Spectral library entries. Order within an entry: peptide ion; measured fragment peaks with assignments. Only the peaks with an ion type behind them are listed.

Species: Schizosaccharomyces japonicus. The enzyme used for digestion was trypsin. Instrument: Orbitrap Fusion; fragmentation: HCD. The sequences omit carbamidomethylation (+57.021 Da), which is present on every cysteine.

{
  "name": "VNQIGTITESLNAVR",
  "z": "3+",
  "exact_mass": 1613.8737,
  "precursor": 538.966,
  "mz": [102.0544,175.1182,197.0910,203.1016,214.1181,231.0970,243.1074,274.1872,300.1182,318.1266,342.1767,345.2231,356.1930,373.2080,436.2362,436.7301,442.2402,455.2610,459.2670,512.2837,572.3500,595.3190,613.3302,642.3613,659.3837,708.4029,726.4125,770.4149,788.4265,809.4485,871.4623,889.4738,1002.5509,1160.6249,1161.6371],
  "intensity": [47,67,34,71,77,96,64,58,55,28,202,156,69,36,36,40,57,120,684,39,352,137,166,53,1000,109,54,91,565,54,96,587,35,28,29],
  "ann": ["Imm-E","y(1)","b(2)-NH3","int(TE-CO)","b(2)","int(TE)","int(NQ)","y(2)","int(TES-H2O)","int(TES)","b(3)","y(3)","int(NQI)","int(GTIT)","y(8)-H2O(2+)","y(8)-NH3(2+)","y(4)-NH3","b(4)","y(4)","b(5)","y(5)","b(6)-H2O","b(6)","y(6)-NH3","y(6)","b(7)-H2O","b(7)","y(7)-H2O","y(7)","b(8)-H2O","y(8)-H2O","y(8)","y(9)","y(11)","y(11) isotope"]
}
Probability: 99%

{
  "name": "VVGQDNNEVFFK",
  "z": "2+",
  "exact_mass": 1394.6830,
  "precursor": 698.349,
  "mz": [120.0795,147.1116,171.1481,199.1428,256.1676,294.1801,441.2488,540.3181,561.7609,590.7697,640.3118,648.8053,669.3522,783.4058,839.3445,897.4436,1012.4708,1140.5331,1180.5308,1197.5488],
  "intensity": [38,43,455,173,31,152,249,162,87,77,43,47,76,60,45,212,525,95,129,1000],
  "ann": ["Imm-F","y(1)","a(2)","b(2)","b(3)","y(2)","y(3)","y(4)","y(9)-H2O(2+)","y(10)-NH3(2+)","y(11)-NH3(2+)","y(11)(2+)","y(5)","y(6)","b(8)-NH3","y(7)","y(8)","y(9)","y(10)-NH3","y(10)"]
}
Probability: 99%